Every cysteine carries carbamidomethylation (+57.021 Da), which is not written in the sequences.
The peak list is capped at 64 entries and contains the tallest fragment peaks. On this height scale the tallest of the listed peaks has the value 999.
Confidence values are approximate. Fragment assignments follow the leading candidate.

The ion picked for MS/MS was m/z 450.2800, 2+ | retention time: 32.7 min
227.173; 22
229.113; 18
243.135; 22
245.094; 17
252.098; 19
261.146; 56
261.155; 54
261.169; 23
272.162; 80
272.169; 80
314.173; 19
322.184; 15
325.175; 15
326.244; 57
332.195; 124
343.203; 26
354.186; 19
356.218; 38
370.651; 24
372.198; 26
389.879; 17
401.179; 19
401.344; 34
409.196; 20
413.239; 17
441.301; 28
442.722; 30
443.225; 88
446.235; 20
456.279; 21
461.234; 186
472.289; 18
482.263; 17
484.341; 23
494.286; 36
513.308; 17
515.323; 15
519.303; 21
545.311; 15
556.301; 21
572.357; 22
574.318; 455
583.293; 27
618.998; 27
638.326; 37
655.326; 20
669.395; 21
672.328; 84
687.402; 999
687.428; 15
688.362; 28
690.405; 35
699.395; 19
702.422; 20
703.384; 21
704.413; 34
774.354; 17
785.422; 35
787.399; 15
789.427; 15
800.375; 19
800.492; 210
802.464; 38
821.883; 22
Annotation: y3 261.155; y4 332.195; y5 461.234; y6 574.318; y7 687.402; y8 800.492; b3 326.244; y5-18 443.225; y6-18 556.301; y7-18 669.395; internal-LL 227.173; internal-LE 243.135; internal-LEA 314.173; internal-LLE 356.218
Matches:
- VLLLEAGGK (prob. 99%)
PTMs: none; Calculated mass: 898.5488 Da; Error: -3.7 ppm; Explained intensity: 63%; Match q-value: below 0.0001; From protein: Choline dehydrogenase (CCNA_02725, A0A0H3CBD0); Position in protein: 32-40; Taxon: Caulobacter vibrioides; Measured neutral mass: 898.545 Da

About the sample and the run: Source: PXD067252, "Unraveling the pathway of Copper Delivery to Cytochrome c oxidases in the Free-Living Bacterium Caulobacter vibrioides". The specimen is from Caulobacter vibrioides NA1000. Conditions of this sample: strain: NA1000; material: whole cells. Peptides were produced with trypsin as the protease. Mass spectrometer: timsTOF Pro.